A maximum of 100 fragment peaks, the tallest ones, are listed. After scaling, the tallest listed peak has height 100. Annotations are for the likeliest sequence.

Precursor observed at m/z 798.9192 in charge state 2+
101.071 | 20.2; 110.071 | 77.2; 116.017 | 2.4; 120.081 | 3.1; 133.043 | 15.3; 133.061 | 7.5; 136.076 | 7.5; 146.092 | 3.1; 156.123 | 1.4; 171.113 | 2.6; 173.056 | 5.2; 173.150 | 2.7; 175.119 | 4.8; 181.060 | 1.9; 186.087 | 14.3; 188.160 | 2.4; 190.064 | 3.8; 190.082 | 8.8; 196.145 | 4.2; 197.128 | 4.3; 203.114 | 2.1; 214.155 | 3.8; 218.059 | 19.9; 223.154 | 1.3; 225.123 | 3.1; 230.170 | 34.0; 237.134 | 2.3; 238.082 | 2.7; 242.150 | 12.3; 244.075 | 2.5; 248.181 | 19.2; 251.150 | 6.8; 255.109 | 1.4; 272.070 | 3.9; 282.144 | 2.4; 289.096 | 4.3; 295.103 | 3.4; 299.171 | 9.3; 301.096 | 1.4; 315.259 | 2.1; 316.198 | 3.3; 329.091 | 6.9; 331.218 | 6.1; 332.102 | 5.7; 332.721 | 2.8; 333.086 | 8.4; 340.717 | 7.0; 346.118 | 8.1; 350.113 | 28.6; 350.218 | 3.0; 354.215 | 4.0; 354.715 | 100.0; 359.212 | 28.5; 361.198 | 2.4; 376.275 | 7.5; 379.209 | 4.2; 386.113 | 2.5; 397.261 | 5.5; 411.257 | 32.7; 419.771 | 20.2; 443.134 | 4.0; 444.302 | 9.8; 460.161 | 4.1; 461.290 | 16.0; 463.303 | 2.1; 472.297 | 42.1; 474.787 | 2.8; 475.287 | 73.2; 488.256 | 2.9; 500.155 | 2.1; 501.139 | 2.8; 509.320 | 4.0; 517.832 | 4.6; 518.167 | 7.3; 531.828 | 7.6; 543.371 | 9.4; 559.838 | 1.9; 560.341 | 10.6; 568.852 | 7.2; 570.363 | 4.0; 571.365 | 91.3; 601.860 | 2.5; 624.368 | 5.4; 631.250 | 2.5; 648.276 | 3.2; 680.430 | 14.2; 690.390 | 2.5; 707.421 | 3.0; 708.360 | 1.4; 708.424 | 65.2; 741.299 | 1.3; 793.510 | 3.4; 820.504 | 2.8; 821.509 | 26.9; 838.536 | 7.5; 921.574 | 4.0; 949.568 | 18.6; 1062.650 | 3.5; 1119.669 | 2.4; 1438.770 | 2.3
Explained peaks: y_1 +N at 133.061; y_2 +G at 190.082; y_3 +C(cam) at 350.113; y_6 +IGQ at 648.276; b_1 +(tmt)-E at 359.212; b_2 +I at 472.297; b_3 +V at 571.365; b_4 +H at 708.424; b_5 +L at 821.509; b_6 +Q at 949.568; b_6++ at 475.287; b_7 +I at 1062.650; b_7++ at 531.828; b_8 +G at 1119.669; b_8++ at 560.341; b_9++ +Q at 624.368; y_2-NH3 at 173.056; y_3-H2O at 332.102; y_3-NH3 at 333.086; y_4-H2O at 460.161; y_5-NH3 at 518.167; y_6-NH3 at 631.250; a_1 at 331.218; a_2 at 444.302; a_3 at 543.371; a_4 at 680.430; a_5 at 793.510; a_6 at 921.574; IG internal at 171.113; GQ internal at 186.087; C(cam)G-CO internal at 190.064; LQ-CO internal at 214.155; C(cam)G internal at 218.059; HL-CO internal at 223.154; VH internal at 237.134; LQ internal at 242.150; HL internal at 251.150; QC(cam) internal at 289.096; QIG internal at 299.171; GQC(cam) internal at 346.118; IVH internal at 350.218; HLQ internal at 379.209; IVHL internal at 463.303; imm. Q at 101.071; imm. H at 110.071; imm. C(cam) at 133.043; cleaved tag at 230.170
Top candidate: (tmt)-EIVHLQIGQC(cam)GN, firm
Modifications: a TMT 6/10/11-plex tag on the N-terminus and carbamidomethylation on C10
Precursor error: -3.4 ppm
Explained intensity: 68%
Bond coverage: 11 of 11
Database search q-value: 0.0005
Protein: Tubulin beta chain (tubb1, I3K020)
Precursor neutral mass: 1595.824 Da
Cleavage: one end was not made by the enzyme
Order not fixed by the main ion series: none

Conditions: Sample source (organism): Oreochromis niloticus niloticus. Conditions of this sample: fraction: 10. Cleaved with trypsin. The mass spectrometer used was Q Exactive, with HCD as the fragmentation method.